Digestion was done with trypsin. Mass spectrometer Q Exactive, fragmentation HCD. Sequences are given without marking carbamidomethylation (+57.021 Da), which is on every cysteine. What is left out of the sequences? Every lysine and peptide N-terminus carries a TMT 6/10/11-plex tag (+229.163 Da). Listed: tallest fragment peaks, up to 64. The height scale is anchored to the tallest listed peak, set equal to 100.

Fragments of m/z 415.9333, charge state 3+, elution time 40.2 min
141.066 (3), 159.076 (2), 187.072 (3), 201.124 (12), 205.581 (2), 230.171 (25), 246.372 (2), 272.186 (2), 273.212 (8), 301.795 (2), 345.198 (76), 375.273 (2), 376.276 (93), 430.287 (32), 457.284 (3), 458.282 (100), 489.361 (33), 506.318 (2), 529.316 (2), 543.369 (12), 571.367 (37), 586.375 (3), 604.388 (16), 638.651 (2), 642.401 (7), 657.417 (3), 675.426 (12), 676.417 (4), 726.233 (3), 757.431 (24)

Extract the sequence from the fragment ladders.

The neutral mass of the precursor (m/z 415.9333, 3+) is 1244.778 Da.

Start at 19.018 (water plus a proton) and follow the y series from the C-terminus:
y1 376.276: +357.258 = K(+229.16)
y2 489.361: +113.085 = L/I
y3 604.388: +115.027 = D
y4 675.426: +71.038 = A
Mass difference, last y ion to MH+: 570.36 = an unassigned stretch

Take a proton (1.007) as the start and read the b series from the N-terminus:
b1 345.198: +344.191 = D with the terminal +229.16
b2 458.282: +113.084 = L/I
b3 571.367: +113.085 = L/I
b4 642.401: +71.034 = A
b5 757.431: +115.030 = D
Last b ion to whole peptide (MH+, less water): 470.34 = maybe K(+229.16) + L/I; order not shown

Answer: the peptide is DLIADLK, with calculated mass 1244.775 Da. Note that the steps do not separate L from I.

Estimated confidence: 99%
What each peak is: 159.076 (AD-28 internal), 187.072 (AD internal), 230.171 (intact tag), 345.198 (b1), 376.276 (y1), 430.287 (a2), 458.282 (b2), 489.361 (y2), 543.369 (a3), 571.367 (b3), 586.375 (y3-18), 604.388 (y3), 642.401 (b4), 657.417 (y4-18), 675.426 (y4), 757.431 (b5)